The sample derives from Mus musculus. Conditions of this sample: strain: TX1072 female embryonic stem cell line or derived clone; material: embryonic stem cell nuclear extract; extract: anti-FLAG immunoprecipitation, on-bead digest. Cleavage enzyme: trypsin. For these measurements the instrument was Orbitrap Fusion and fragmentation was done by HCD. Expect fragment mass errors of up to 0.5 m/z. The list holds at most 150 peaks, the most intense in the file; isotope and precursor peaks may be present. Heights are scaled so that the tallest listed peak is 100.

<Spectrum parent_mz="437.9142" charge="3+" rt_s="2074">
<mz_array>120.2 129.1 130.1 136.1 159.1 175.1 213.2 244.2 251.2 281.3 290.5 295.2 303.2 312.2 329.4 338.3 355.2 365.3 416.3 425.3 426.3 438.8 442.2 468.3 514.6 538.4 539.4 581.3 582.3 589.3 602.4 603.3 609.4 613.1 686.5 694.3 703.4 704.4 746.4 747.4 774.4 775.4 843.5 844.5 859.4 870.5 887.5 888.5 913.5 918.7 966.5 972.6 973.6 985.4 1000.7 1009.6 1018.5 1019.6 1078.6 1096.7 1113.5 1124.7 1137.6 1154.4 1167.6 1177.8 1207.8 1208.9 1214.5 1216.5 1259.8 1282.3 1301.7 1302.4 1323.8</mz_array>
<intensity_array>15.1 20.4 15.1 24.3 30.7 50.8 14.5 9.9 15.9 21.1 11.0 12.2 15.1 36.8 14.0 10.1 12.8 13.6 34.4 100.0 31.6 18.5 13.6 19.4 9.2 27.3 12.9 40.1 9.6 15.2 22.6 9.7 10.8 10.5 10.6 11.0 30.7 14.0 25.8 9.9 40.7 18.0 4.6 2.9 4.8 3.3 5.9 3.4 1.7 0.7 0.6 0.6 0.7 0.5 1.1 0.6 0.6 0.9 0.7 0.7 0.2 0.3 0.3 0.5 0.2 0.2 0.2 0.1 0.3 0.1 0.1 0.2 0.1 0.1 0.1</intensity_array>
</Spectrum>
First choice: DGRLFNAIIHR (99%)
Monoisotopic mass: 1310.7208 Da
Mass error: +0.0 ppm
Explained intensity: 49%
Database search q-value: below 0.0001
From protein: Plectin (Plec, Q9QXS1)
Location: 337-347
Species: Mus musculus
Observed mass: 1310.721 Da
Matched peaks: 175.1 y1; 312.2 y2; 425.3 y3; 213.2 y3^2; 538.4 y4; 609.4 y5; 442.2 b4; 589.3 b5; 703.4 b6; 774.4 b7; 887.5 b8; 1137.6 b10; 859.4 a8; 295.2 b5^2 or y2-NH3; 120.2 Imm-F; 426.3 y3 iso1; 539.4 y4 iso1; 704.4 b6 iso1; 775.4 b7 iso1; 888.5 b8 iso1